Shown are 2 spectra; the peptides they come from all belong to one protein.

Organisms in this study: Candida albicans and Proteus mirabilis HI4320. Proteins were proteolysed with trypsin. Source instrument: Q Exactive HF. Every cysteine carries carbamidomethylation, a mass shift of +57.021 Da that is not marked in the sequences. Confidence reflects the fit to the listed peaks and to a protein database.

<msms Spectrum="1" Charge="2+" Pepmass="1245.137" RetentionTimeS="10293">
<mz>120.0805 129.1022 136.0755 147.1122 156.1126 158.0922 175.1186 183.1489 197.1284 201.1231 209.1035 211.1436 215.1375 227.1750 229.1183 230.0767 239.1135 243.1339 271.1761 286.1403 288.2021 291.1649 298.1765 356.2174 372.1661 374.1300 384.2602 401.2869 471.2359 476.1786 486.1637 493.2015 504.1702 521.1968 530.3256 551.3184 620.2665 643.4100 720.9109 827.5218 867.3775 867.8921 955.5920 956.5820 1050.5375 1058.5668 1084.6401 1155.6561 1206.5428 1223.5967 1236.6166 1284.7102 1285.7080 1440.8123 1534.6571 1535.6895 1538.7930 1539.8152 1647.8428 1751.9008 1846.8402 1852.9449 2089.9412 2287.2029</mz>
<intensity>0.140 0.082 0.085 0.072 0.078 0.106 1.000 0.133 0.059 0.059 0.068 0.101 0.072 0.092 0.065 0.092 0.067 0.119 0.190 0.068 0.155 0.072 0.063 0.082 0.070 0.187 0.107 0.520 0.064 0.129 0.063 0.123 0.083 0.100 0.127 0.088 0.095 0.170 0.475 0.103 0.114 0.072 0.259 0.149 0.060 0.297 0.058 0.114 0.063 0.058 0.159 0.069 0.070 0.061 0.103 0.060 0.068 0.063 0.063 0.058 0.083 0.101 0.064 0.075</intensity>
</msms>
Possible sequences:
1. GSNDFVTNVDREAEQAIIEIIR | 99%
Annotation:
175.1186,y(1)
288.2021,y(2)
401.2869,y(3)
530.3256,y(4)
643.4100,y(5)
827.5218,y(7)
955.5920,y(8)
1084.6401,y(9)
1155.6561,y(10)
1284.7102,y(11)
1440.8123,y(12)
720.9109,y(12)(2+)
1058.5668,y(18)(2+)
374.1300,b(4)
521.1968,b(5)
620.2665,b(6)
1534.6571,b(14)
867.3775,b(16)(2+)
1846.8402,b(17)
158.0922,y(1)-NH3
271.1761,y(2)-NH3
384.2602,y(3)-NH3
1538.7930,y(13)-NH3
1751.9008,y(15)-NH3
1852.9449,y(16)-NH3
504.1702,b(5)-NH3
493.2015,a(5)
1236.6166,prec-NH3(2+)
201.1231,internal VT
215.1375,internal IE-CO
227.1750,internal II
230.0767,internal ND
243.1339,internal IE
356.2174,internal IIE
120.0805,imm(F)
1285.7080,y(11) 13C

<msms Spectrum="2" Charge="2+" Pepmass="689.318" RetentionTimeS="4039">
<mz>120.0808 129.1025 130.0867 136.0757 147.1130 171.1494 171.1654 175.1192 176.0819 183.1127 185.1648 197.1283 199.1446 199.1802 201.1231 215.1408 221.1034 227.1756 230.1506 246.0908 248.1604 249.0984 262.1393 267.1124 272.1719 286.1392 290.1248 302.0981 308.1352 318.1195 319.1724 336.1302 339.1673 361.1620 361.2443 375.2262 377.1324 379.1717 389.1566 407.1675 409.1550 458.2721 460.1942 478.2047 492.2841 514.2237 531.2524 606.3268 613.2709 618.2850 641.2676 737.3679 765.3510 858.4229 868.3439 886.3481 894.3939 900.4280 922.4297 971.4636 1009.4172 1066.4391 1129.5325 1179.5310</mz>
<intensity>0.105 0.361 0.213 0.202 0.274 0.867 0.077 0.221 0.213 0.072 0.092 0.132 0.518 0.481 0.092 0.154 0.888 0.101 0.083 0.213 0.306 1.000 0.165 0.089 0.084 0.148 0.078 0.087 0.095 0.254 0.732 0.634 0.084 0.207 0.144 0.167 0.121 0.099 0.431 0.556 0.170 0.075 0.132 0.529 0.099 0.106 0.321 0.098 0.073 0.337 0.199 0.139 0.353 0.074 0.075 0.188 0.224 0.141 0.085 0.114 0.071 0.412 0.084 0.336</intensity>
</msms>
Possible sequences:
1. (-17.03)-QHSAAYMNMLTK | 99%
Annotation:
147.1130,y(1)
248.1604,y(2)
361.2443,y(3)
492.2841,y(4)
606.3268,y(5)
737.3679,y(6)
900.4280,y(7)
971.4636,y(8)
1129.5325,y(10)
249.0984,b(2)
336.1302,b(3)
407.1675,b(4)
478.2047,b(5)
641.2676,b(6)
886.3481,b(8)
129.1025,y(1)-H2O
130.0867,y(1)-NH3
230.1506,y(2)-H2O
318.1195,b(3)-H2O
389.1566,b(4)-H2O
460.1942,b(5)-H2O
868.3439,b(8)-H2O
221.1034,a(2)
308.1352,a(3)
379.1717,a(4)
613.2709,a(6)
197.1283,internal LT-H2O
215.1408,internal LT
246.0908,internal MN
377.1324,internal MNM
409.1550,internal YMN
136.0757,imm(Y)
Likely also present: VVLGDEFSPDGSR (2+), giving y(1) 175.1192, b(2) 199.1446, y(3) 319.1724, y(5) 531.2524, y(6) 618.2850, y(7) 765.3510, y(8) 894.3939, y(9) 1009.4172, y(10) 1066.4391, y(11) 1179.5310

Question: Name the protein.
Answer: Inositol-1-monophosphatase (suhB, B4EZV1, Proteus mirabilis).

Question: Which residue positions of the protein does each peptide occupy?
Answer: GSNDFVTNVDREAEQAIIEIIR (35-56), QHSAAYMNMLTK (163-174).

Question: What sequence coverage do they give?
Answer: Of the 267 residues in the protein, the peptides cover 34, or 13%.